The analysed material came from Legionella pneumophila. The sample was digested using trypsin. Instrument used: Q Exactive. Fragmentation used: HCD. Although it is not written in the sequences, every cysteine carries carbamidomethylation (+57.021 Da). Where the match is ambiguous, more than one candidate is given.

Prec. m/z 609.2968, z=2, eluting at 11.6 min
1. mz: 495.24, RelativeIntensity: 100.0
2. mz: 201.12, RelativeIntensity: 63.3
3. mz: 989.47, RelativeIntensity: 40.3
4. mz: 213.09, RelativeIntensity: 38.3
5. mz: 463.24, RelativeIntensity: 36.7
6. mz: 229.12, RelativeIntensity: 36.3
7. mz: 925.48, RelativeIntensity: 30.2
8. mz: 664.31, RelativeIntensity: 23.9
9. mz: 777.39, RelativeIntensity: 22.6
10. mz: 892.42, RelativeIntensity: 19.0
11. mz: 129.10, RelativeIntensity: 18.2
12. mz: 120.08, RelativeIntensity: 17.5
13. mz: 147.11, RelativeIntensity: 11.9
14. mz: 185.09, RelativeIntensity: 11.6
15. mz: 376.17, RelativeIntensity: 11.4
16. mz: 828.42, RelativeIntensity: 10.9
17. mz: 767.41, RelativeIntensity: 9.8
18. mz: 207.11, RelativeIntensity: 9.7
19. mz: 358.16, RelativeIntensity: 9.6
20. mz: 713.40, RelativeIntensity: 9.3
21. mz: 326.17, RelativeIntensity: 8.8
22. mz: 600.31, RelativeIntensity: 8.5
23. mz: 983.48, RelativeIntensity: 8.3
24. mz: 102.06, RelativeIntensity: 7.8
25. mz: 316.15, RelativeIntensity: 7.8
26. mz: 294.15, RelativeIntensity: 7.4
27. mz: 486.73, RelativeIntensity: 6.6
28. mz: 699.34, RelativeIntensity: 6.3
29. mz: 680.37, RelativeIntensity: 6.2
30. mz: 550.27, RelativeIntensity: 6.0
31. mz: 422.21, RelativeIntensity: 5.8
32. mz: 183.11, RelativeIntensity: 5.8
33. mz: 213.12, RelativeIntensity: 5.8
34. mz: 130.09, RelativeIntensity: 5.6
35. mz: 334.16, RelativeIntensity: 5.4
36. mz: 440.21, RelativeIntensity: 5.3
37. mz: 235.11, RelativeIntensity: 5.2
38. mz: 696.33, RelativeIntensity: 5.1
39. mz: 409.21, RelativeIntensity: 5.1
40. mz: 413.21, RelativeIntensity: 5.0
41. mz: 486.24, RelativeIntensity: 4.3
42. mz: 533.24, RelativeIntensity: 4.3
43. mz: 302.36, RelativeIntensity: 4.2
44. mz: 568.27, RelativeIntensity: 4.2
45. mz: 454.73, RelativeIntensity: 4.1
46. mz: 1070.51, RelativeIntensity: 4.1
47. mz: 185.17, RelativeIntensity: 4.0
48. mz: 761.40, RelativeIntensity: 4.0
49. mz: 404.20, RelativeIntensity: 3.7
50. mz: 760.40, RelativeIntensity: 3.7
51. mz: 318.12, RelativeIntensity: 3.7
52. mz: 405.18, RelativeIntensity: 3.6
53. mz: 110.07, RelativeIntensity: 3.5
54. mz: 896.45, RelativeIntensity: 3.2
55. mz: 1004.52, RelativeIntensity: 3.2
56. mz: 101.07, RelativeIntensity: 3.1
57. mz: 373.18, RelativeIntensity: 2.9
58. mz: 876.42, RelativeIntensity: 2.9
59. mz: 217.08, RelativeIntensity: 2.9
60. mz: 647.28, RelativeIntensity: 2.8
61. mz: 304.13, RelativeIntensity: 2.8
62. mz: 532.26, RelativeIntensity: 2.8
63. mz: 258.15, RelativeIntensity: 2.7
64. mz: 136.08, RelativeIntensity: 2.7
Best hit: VEPDINQQM[+15.9949]K
Estimated confidence: 0.99
Could also be: none
Calculated monoisotopic mass: 1216.5758 Da
Explained intensity: 77%
Neutral mass: 1216.579 Da
Order taken from the database: V1-E2
Annotated peaks: 101.07 immonium Q, 102.06 immonium E, 129.10 y1-H2O, 130.09 y1-NH3, 147.11 y1, 185.09 int. PD-CO, 201.12 a2, 213.09 int. PD, 229.12 b2, 294.15 y2, 326.17 b3, 404.20 y3-H2O, 405.18 y3-NH3, 422.21 y3, 440.21 int. PDIN, 463.24 y8-CH4SO 2+, 486.24 y8-H2O 2+, 486.73 y8-NH3 2+, 495.24 y8 2+, 532.26 y4-H2O, 533.24 y4-NH3, 550.27 y4, 568.27 int. PDINQ, 600.31 y5-CH4SO, 647.28 y5-NH3, 664.31 y5, 696.33 int. PDINQQ, 713.40 y6-CH4SO, 777.39 y6, 828.42 y7-CH4SO, 892.42 y7, 925.48 y8-CH4SO, 989.47 y8